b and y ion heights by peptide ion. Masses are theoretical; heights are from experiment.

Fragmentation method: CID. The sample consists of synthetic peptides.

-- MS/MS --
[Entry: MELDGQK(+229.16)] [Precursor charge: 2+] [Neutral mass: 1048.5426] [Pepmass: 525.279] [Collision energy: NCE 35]
376.276 <100> (y1) | 489.201 <67> (b4) | 676.383 <66> (y4) | 504.334 <58> (y2) | 789.467 <56> (y5) |
561.356 <55> (y3) | 261.090 <48> (b2) | 395.237 <41> (y5 2+) | 674.281 <30> (b6) | 374.174 <25> (b3) |
459.758 <12> (y6 2+) | 546.223 <8> (b5) | 918.509 <3> (y6) | 338.695 <2> (y4 2+)

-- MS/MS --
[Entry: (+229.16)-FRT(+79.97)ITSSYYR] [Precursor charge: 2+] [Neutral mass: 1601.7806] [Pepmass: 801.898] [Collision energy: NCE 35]
889.441 <100> (y7) | 675.310 <98> (y5) | 776.357 <95> (y6) | 588.278 <50> (y4) | 533.340 <42> (b2) |
714.354 <41> (b3) | 1428.676 <40> (b9) | 501.246 <34> (y3) | 613.782 <26> (y9 2+) | 1226.557 <25> (y9) |
377.239 <23> (b1) | 1070.455 <23> (y8) | 551.778 <17> (b7 2+) | 464.746 <16> (b5 2+) | 508.262 <14> (b6 2+) |
928.485 <13> (b5) | 1265.613 <11> (b8) | 338.182 <8> (y2) | 1015.518 <8> (b6) | 633.310 <7> (b8 2+) |
827.438 <3> (b4) | 1102.550 <3> (b7) | 388.682 <2> (y6 2+)

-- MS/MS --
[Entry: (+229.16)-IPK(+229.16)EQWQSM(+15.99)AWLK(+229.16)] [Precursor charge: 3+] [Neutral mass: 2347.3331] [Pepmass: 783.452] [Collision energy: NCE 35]
1003.550 <100> (y12 2+) | 684.906 <45> (b7 2+) | 343.254 <27> (b1) | 489.360 <27> (y2) | 675.439 <27> (y3) |
837.458 <27> (b10 2+) | 376.276 <18> (y1) | 728.422 <18> (b8 2+) | 746.476 <18> (y4) | 930.498 <18> (b11 2+) |
987.040 <18> (b12 2+) | 463.807 <9> (b4 2+) | 527.837 <9> (b5 2+) | 620.876 <9> (b6 2+) | 801.939 <9> (b9 2+) |
955.024 <9> (y11 2+) | 980.544 <9> (y6)

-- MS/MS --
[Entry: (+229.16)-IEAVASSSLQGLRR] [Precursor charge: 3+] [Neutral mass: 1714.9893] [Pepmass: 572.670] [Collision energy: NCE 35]
771.446 <100> (b13 2+) | 642.402 <38> (b4) | 713.440 <30> (b5) | 543.334 <27> (b3) | 687.378 <24> (y13 2+) |
622.857 <18> (y12 2+) | 472.297 <16> (b2) | 175.119 <10> (y1) | 501.326 <10> (y4) | 800.472 <10> (b6) |
315.196 <9> (y5 2+) | 343.254 <8> (b1) | 502.286 <8> (y9 2+) | 415.254 <6> (y7 2+) | 458.770 <6> (y8 2+) |
537.804 <6> (y10 2+) | 629.384 <6> (y5) | 974.536 <6> (b8) | 587.339 <5> (y11 2+) | 371.738 <4> (y6 2+) |
444.304 <4> (y3) | 742.468 <3> (y6) | 829.500 <3> (y7) | 887.504 <3> (b7) | 1385.784 <3> (b12) |
1087.620 <1> (b9) | 1215.678 <1> (b10)

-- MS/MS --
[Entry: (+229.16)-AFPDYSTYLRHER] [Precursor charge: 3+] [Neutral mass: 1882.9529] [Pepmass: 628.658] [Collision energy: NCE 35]
660.355 <100> (b4) | 855.428 <72> (b12 2+) | 612.810 <71> (y9 2+) | 790.907 <21> (b11 2+) | 448.276 <18> (b2) |
722.377 <17> (b10 2+) | 718.849 <13> (y11 2+) | 301.207 <10> (b1) | 441.220 <10> (y3) | 792.384 <10> (y12 2+) |
597.322 <7> (y4) | 823.419 <5> (b5) | 531.278 <3> (y8 2+) | 710.406 <3> (y5) | 910.451 <3> (b6) |
1011.498 <3> (b7) | 304.162 <2> (y2) | 437.238 <2> (y6 2+) | 487.762 <2> (y7 2+) | 670.323 <2> (y10 2+) |
545.328 <1> (b3) | 1174.562 <1> (b8)

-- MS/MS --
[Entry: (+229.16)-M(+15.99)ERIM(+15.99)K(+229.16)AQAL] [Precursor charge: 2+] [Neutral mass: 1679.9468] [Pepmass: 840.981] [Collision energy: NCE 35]
775.433 <100> (b4) | 739.915 <73> (b8 2+) | 675.886 <42> (b7 2+) | 588.360 <28> (y8 2+) | 759.493 <14> (y5) |
640.367 <9> (b6 2+) | 506.248 <8> (b2) | 662.349 <8> (b3) | 652.882 <6> (y9 2+) | 1175.713 <6> (y8) |
922.469 <3> (b5) | 1019.612 <3> (y7) | 1304.756 <3> (y9) | 331.198 <2> (y3) | 906.528 <2> (y6) |
1350.764 <2> (b7) | 1478.822 <2> (b8)

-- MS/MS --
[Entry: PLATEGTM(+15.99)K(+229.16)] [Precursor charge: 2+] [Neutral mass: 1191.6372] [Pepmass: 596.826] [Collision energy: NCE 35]
681.380 <100> (y4) | 911.471 <47> (y6) | 810.423 <41> (y5) | 982.508 <35> (y7) | 512.271 <31> (b5) |
523.311 <29> (y2) | 376.276 <28> (y1) | 491.757 <26> (y7 2+) | 282.181 <24> (b3) | 624.359 <20> (y3) |
211.144 <17> (b2) | 569.293 <17> (b6) | 548.299 <13> (y8 2+) | 383.229 <12> (b4) | 456.239 <9> (y6 2+) |
405.715 <5> (y5 2+) | 670.341 <5> (b7) | 817.376 <5> (b8) | 341.194 <3> (y4 2+) | 1095.592 <2> (y8)

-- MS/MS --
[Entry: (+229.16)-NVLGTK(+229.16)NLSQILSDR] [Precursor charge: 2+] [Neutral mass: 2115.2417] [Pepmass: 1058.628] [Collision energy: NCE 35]
757.459 <100> (b10 2+) | 971.572 <67> (b14 2+) | 780.949 <63> (y12 2+) | 1942.137 <52> (b14) | 556.366 <48> (b3) |
870.543 <48> (b12 2+) | 344.213 <33> (b1) | 1560.891 <30> (y12) | 814.001 <26> (b11 2+) | 714.435 <22> (b5) |
377.178 <19> (y3) | 443.282 <19> (b2) | 818.437 <19> (y7) | 887.025 <19> (y14 2+) | 1185.736 <19> (b7) |
752.438 <15> (y11 2+) | 837.491 <15> (y13 2+) | 1071.693 <15> (b6) | 1513.910 <15> (b10) | 1673.975 <15> (y13) |
603.346 <11> (y5) | 701.914 <11> (y10 2+) | 731.405 <11> (y6) | 931.521 <11> (y8) | 1402.822 <11> (y10) |
1503.869 <11> (y11) | 1626.994 <11> (b11) | 490.262 <7> (y4) | 649.913 <7> (b8 2+) | 693.429 <7> (b9 2+) |
1045.564 <7> (y9) | 1385.852 <7> (b9) | 523.285 <4> (y9 2+) | 613.387 <4> (b4) | 1740.078 <4> (b12) |
1773.043 <4> (y14)

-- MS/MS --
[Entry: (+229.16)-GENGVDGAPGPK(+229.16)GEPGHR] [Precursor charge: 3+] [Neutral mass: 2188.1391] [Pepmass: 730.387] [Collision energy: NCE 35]
694.883 <100> (y12 2+) | 862.454 <46> (b14 2+) | 801.394 <44> (b6) | 466.252 <31> (y4) | 686.367 <23> (b5) |
630.854 <22> (y10 2+) | 801.931 <18> (y14 2+) | 1008.021 <12> (b17 2+) | 929.453 <11> (b8) | 666.373 <8> (y11 2+) |
652.316 <6> (y6) | 416.234 <5> (b2) | 553.817 <5> (y8 2+) | 887.463 <5> (y16 2+) | 769.422 <4> (b12 2+) |
858.415 <4> (b7) | 1009.574 <4> (y7) | 530.277 <3> (b3) | 587.299 <3> (b4) | 582.328 <2> (y9 2+) |
595.295 <2> (y5) | 752.397 <2> (y13 2+) | 797.933 <2> (b13 2+) | 830.442 <2> (y15 2+) | 910.981 <2> (b15 2+) |
939.492 <2> (b16 2+) | 1260.701 <2> (y10) | 287.192 <1> (b1) | 505.291 <1> (y7 2+) | 951.985 <1> (y17 2+) |
1083.527 <1> (b10) | 1106.627 <1> (y8) | 1163.648 <1> (y9)